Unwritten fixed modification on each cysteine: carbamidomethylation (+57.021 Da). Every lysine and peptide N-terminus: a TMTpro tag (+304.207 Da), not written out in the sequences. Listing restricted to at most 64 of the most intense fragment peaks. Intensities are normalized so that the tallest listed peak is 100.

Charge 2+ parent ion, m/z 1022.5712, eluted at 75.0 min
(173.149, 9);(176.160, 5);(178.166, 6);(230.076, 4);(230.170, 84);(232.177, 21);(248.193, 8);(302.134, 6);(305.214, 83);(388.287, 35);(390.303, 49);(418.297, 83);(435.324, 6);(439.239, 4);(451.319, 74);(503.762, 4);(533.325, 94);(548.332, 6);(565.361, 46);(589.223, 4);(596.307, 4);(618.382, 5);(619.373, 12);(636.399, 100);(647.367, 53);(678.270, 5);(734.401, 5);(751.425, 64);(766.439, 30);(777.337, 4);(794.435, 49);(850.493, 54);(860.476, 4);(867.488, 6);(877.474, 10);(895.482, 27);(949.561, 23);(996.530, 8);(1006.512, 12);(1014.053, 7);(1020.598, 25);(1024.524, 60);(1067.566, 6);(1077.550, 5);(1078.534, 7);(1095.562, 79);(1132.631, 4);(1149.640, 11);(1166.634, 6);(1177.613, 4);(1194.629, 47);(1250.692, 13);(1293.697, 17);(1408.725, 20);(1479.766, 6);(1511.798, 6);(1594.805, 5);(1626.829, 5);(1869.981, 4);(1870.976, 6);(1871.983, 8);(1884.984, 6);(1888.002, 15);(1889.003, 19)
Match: IDNFTEAVVDANK
Estimated probability: 90%
Modified residues: only the fixed ones
Elemental formula: C78[13C]14H148N18[15N]4O29
Calculated mass: 2043.1134 Da
Explained intensity: 81%
Backbone bonds with an ion: 12 of 12
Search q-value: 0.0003
Protein match: Protein SGT1 homolog B (SGT1B, Q9SUT5)
Observed mass: 2043.128 Da
Order not fixed by the main ion series: none
Explained peaks:
| m/z | ion |
|---|---|
| 636.399 | y3+ |
| 533.325 | b2+ |
| 418.297 | b1+ |
| 305.214 | intact tag |
| 1095.562 | b7+ |
| 451.319 | y1+ |
| 751.425 | y4+ |
| 1024.524 | b6+ |
| 850.493 | y5+ |
| 647.367 | b3+ |
| 390.303 | a1+ |
| 794.435 | b4+ |
| 1194.629 | b8+ |
| 565.361 | y2+ |
| 766.439 | a4+ |
| 895.482 | b5+ |
| 1020.598 | y7+ |
| 949.561 | y6+ |
| 1408.725 | b10+ |
| 1293.697 | b9+ |
| 1250.692 | y9+ |
| 619.373 | a3+ |
| 1006.512 | b6-H2O+ |
| 1149.640 | y8+ |
| 877.474 | b5-H2O+ |
| 996.530 | a6+ |
| 1014.053 | precursor-NH3++ |
| 1078.534 | b7-NH3+ |
| 1511.798 | y11+ |
| 1166.634 | a8+ |
| 867.488 | a5+ |
| 1067.566 | a7+ |
| 302.134 | internal-TEA |
| 548.332 | y2-NH3+ |
| 1479.766 | b11+ |
| 1626.829 | y12+ |
| 1077.550 | b7-H2O+ |
| 734.401 | y4-NH3+ |
| 1177.613 | b8-NH3+ |
| 230.076 | internal-DN |

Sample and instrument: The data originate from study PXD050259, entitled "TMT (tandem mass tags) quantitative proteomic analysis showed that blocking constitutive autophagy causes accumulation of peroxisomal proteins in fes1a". The sample was prepared from Arabidopsis thaliana. Conditions of this sample: material: seedlings; medium: MS solid medium. The digestion used trypsin. The instrument in this experiment was Q Exactive HF; ions were fragmented by HCD.